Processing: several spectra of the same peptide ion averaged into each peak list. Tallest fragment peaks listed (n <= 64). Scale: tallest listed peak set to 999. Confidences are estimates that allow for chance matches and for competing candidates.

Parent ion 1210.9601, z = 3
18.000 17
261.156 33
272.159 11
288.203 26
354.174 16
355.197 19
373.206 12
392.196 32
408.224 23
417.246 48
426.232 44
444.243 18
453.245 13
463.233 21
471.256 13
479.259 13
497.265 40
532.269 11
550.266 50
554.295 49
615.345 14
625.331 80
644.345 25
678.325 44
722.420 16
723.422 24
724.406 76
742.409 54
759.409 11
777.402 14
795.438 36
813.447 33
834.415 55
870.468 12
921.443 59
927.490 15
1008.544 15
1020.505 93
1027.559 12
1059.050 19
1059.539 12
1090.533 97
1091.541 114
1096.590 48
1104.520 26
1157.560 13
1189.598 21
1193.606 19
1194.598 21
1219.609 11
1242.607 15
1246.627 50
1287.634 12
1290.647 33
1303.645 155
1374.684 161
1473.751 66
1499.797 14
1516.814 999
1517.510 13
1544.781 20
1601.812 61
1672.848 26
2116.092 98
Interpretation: AVLGGFLGN(deam)TVGGGTGRSLATAAGAVAGGVAGQGVQSAMNK
Certainty: 90%
Modifications: deamidation on N9
Calculated mass: 3629.8584 Da
Matched intensity: 34%
Source protein: Outer membrane lipoprotein SlyB (slyB, P0A905)
Residues: 68-108
Explained peaks: 1374.684 (y15); 1303.645 (y14); 1091.541 (y11 iso1); 2116.092 (y24); 1090.533 (y11); 1473.751 (y16); 1601.812 (y18); 834.415 (y8); 1246.627 (y13); 550.266 (y5); 678.325 (y6); 261.156 (y2); 392.196 (y3); 1672.848 (y19); 463.233 (y4); 1189.598 (y12); 1544.781 (y17); 373.206 (internal-SLAT); 272.159 (internal-SLA)

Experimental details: The specimen is from Escherichia coli. Fragmentation: HCD.